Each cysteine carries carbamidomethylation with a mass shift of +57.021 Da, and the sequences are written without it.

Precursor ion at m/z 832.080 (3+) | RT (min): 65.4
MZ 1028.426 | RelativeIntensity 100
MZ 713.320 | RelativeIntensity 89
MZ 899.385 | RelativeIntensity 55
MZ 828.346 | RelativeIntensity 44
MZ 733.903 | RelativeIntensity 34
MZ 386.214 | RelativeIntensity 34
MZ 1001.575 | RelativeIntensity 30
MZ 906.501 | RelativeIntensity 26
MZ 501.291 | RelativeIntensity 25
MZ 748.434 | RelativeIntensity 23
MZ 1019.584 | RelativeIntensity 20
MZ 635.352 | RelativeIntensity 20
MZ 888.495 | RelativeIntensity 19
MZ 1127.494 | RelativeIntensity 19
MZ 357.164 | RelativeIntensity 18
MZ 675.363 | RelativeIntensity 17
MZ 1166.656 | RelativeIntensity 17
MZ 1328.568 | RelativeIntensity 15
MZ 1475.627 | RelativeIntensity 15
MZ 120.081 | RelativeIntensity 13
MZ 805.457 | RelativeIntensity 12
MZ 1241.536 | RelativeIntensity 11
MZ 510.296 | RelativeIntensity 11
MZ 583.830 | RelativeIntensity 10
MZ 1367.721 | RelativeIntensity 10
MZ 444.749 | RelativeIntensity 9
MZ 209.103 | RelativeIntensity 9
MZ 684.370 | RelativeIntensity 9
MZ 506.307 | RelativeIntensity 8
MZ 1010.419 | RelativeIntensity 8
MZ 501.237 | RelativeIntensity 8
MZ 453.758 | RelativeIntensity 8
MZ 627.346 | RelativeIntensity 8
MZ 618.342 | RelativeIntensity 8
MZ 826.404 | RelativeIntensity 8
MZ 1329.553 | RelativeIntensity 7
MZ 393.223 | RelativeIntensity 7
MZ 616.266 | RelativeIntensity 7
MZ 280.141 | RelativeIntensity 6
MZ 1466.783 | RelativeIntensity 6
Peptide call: AHALLEIGTIFSNVEADPDDPNR
Posterior probability: 99%
Lower-ranked matches: none close
PTMs: none | Formula: C108H168N30O38 | Theoretical neutral mass: 2493.2136 Da | Bond coverage: 19 of 22 | From protein: Uncharacterized J domain-containing protein C4H3.01 (SPAC4H3.01, Q10209) | Observed mass: 2493.218 Da
Annotated peaks: 386.214 = y3, 501.237 = y4, 616.266 = y5, 713.320 = y6, 357.164 = y6++, 828.346 = y7, 899.385 = y8, 1028.426 = y9, 1127.494 = y10, 1241.536 = y11, 1328.568 = y12, 1475.627 = y13, 209.103 = b2, 280.141 = b3, 393.223 = b4, 506.307 = b5, 635.352 = b6, 748.434 = b7, 805.457 = b8, 906.501 = b9, 453.758 = b9++, 1019.584 = b10, 510.296 = b10++, 1166.656 = b11, 583.830 = b11++, 627.346 = b12++, 1367.721 = b13, 684.370 = b13++, 1466.783 = b14, 733.903 = b14++, 1010.419 = y9-H2O, 888.495 = b9-H2O, 444.749 = b9-H2O++, 1001.575 = b10-H2O, 501.291 = b10-H2O++, 618.342 = b12-H2O++, 675.363 = b13-H2O++, 826.404 = precursor-NH3+++, 120.081 = immonium F

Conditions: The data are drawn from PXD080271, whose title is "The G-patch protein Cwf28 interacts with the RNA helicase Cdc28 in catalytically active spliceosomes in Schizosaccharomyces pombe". The origin of the sample is Schizosaccharomyces pombe. Sample conditions: strain: h- cwf28-TAP::KanMX4; genotype: Cwf28 C-terminally TAP-tagged; material: tandem affinity purification eluate from cells; treatment: bait: Cwf28-TAP; medium: YE + 5S, 32 °C; extract: tandem affinity purification, tryptic digest. The digest was prepared with trypsin. How were the spectra acquired? On LTQ Orbitrap Elite, using HCD.